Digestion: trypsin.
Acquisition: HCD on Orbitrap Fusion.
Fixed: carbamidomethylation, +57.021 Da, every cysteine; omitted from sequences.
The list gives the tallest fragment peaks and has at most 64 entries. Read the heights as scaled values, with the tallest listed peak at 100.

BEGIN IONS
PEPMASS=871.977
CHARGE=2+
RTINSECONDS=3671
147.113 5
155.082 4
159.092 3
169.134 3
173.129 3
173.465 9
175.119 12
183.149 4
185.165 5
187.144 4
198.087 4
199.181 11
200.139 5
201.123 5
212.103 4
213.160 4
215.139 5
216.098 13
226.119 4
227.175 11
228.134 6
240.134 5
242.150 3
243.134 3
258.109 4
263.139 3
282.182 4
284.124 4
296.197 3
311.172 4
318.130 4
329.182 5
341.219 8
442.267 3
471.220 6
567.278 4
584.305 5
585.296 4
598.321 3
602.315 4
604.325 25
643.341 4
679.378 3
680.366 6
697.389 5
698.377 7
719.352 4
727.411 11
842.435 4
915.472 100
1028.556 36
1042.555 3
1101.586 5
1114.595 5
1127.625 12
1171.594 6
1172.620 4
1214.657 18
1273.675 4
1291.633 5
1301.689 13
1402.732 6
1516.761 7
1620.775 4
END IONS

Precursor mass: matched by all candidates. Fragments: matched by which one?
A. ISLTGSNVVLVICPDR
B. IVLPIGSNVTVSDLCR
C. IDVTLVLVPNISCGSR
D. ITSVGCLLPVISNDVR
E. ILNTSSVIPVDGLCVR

Candidate E.

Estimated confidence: 99%
What each peak is:
m/z 175.119: y1
m/z 185.165: int. VI-CO
m/z 198.087: int. NT-H2O
m/z 199.181: a2
m/z 200.139: int. LN-CO
m/z 213.160: int. VI
m/z 216.098: int. NT
m/z 227.175: b2
m/z 228.134: int. LN
m/z 311.172: int. LNT-H2O
m/z 329.182: int. LNT
m/z 341.219: b3
m/z 442.267: b4
m/z 598.321: b6-H2O
m/z 604.325: y5
m/z 697.389: b7-H2O
m/z 698.377: b7-NH3
m/z 719.352: y6
m/z 915.472: y8
m/z 1028.556: y9
m/z 1127.625: y10
m/z 1214.657: y11
m/z 1301.689: y12
m/z 1402.732: y13